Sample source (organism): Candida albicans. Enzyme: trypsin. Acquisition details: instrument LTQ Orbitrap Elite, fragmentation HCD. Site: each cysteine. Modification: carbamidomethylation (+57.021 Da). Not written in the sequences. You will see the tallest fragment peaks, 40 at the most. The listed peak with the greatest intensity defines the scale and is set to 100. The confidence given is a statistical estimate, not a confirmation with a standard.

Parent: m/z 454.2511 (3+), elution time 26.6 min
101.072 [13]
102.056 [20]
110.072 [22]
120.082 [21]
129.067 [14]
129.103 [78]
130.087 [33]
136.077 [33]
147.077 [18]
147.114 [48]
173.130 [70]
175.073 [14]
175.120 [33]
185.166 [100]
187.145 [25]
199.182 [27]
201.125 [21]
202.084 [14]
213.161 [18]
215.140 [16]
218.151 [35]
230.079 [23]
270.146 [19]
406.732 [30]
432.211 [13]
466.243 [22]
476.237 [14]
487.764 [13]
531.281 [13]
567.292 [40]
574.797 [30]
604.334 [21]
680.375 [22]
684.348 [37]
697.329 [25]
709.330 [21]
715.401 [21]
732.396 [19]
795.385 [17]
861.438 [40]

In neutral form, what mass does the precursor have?
The calculation (m/z − 1.00728) × 3 returns 1359.731 Da.

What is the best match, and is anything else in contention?
- IVSSIEQKEEAK (0.99)

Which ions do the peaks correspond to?
147.114: y1; 218.151: y2; 476.237: y4; 604.334: y5; 732.396: y6; 861.438: y7; 487.764: y8++; 531.281: y9++; 574.797: y10++; 213.161: b2; 129.103: y1-H2O; 130.087: y1-NH3; 201.125: y2-NH3; 185.166: a2; 101.072: Q immonium; 102.056: E immonium

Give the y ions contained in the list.
y1, y2, y4, y5, y6, y7, y8, y9 and y10.

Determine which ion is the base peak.
Ion: a2. m/z: 185.166. Corresponds to the first 2 residues (IV), charge 1+, minus CO.

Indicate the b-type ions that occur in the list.
b2.

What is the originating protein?
14-3-3 protein homolog (BMH1, O42766), residues 63 to 74.